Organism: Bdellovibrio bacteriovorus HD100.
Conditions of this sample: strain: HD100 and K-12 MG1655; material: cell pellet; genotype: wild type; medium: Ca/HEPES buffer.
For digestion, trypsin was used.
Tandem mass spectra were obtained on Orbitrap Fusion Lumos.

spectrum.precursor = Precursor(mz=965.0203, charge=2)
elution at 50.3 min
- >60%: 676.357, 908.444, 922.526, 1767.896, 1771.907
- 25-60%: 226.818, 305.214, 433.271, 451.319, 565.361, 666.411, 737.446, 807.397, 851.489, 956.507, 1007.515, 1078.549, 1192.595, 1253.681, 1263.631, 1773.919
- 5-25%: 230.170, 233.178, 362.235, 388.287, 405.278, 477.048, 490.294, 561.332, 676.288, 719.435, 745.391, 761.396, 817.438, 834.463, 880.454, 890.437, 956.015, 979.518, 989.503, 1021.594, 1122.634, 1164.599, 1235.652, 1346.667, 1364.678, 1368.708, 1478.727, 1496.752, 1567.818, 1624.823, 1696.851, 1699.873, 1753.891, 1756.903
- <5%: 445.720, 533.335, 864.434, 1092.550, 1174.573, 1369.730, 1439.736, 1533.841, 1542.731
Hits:
1. [+304.2071]-GAGADMTVANATNK[+304.2071], 0.99
PTMs: a TMTpro tag on the N-terminus and a TMTpro tag on K14
Formula: C68[13C]14H139N19[15N]4O27S
Share of listed intensity explained: 71%
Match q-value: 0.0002
From protein: Aconitate hydratase A (leuC, Q6MJJ3)
Protein's organism: Bdellovibrio bacteriovorus
Order taken from the database: none
Peaks accounted for: y1 = 451.319, y2 = 565.361, y3 = 666.411, y4 = 737.446, y5 = 851.489, y6 = 922.526, y7 = 1021.594, y8 = 1122.634, y9 = 1253.681, y10 = 1368.708, y11 = 1439.736, y13 = 1567.818, b1 = 362.235, b2 = 433.271, b3 = 490.294, b4 = 561.332, b5 = 676.357, b6 = 807.397, b7 = 908.444, b8 = 1007.515, b9 = 1078.549, b10 = 1192.595, b11 = 1263.631, b12 = 1364.678, b13 = 1478.727, y4-H2O = 719.435, y5-NH3 = 834.463, b7-H2O = 890.437, b8-H2O = 989.503, b10-H2O = 1174.573, b12-H2O = 1346.667, a2 = 405.278, a4 = 533.335, a7 = 880.454, a8 = 979.518, a10 = 1164.599, p-H2O 2+ = 956.015, p-NH3 2+ = 956.507, intact tag = 305.214